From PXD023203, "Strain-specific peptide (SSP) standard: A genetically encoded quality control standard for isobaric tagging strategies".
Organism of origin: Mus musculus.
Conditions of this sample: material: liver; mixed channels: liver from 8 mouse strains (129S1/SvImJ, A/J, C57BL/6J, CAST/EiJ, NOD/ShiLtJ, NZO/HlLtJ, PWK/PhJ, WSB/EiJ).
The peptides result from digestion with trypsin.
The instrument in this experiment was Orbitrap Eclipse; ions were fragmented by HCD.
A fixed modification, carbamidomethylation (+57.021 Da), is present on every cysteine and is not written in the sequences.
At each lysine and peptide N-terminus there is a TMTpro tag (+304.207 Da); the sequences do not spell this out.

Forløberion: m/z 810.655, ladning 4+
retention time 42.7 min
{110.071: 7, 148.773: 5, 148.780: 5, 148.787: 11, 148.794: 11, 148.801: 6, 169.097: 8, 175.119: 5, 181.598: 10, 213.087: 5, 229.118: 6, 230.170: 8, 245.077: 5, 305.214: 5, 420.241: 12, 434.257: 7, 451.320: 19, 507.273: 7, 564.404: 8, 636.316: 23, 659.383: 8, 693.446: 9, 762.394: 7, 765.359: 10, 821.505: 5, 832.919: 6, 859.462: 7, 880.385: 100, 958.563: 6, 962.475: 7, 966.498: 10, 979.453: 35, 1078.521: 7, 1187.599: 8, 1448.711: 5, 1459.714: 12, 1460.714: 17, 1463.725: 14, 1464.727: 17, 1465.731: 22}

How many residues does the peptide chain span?
23 residues in total.

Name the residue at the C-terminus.
K (lysine).

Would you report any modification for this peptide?
No, none to report.

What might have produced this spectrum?
#1 DSEEDVVETPAVSHDEHTHQEIK, very high

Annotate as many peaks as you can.
110.071 Imm-H, 169.097 int PA, 229.118 int VE, 245.077 int ED, 305.214 whole tag, 420.241 b1, 451.320 y1, 507.273 b2, 564.404 y2, 636.316 b3, 693.446 y3, 765.359 b4, 821.505 y4, 832.919 y11 2+, 880.385 b5, 958.563 y5, 966.498 y14 2+, 979.453 b6, 1078.521 b7

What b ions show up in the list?
b1, b2, b3, b4, b5, b6 and b7.

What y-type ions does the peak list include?
y1, y2, y3, y4, y5, y11 and y14.